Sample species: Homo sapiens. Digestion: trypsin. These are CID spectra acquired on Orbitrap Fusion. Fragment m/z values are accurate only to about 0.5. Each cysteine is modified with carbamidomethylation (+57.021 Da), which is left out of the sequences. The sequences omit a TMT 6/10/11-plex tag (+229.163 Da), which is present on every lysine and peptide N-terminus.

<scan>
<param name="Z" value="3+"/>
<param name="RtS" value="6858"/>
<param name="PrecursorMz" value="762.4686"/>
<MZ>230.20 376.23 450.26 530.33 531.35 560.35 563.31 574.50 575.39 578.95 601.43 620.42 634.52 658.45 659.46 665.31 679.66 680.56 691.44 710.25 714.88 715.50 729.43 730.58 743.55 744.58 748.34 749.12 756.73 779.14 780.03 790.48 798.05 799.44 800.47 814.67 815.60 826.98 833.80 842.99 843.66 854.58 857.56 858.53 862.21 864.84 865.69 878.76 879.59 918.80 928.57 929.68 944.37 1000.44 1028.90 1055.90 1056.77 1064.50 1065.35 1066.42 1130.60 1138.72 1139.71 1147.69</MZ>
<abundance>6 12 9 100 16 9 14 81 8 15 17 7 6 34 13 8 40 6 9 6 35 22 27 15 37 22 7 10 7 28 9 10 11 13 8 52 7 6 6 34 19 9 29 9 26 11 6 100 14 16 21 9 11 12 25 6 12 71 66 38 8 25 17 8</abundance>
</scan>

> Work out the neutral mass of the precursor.
Neutral mass: 2284.384 Da; formula: (m/z − 1.00728) × 3.

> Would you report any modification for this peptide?
None to report.

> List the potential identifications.
GYLGAVKPLAGAAGAPGK [very strong]

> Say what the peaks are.
m/z 376.23: y1
m/z 450.26: b2
m/z 530.33: y3
m/z 531.35: y3+i
m/z 563.31: b3
m/z 574.50: b7(2+)
m/z 601.43: y4
m/z 620.42: b4
m/z 658.45: y5
m/z 659.46: y5+i
m/z 679.66: b9(2+)
m/z 691.44: b5
m/z 714.88: b10(2+)
m/z 729.43: y6
m/z 730.58: y6+i
m/z 743.55: b11(2+)
m/z 756.73: precursor-H2O(3+)
m/z 779.14: b12(2+)
m/z 790.48: b6
m/z 798.05: y13(2+)
m/z 814.67: b13(2+)
m/z 833.80: y14(2+)
m/z 842.99: b14(2+)
m/z 857.56: y8
m/z 858.53: y8+i
m/z 862.21: y15(2+)
m/z 878.76: b15(2+)
m/z 918.80: y16(2+)
m/z 928.57: y9
m/z 929.68: y9+i
m/z 1000.44: y17(2+)
m/z 1138.72: y11
m/z 1139.71: y11+i
m/z 1147.69: b7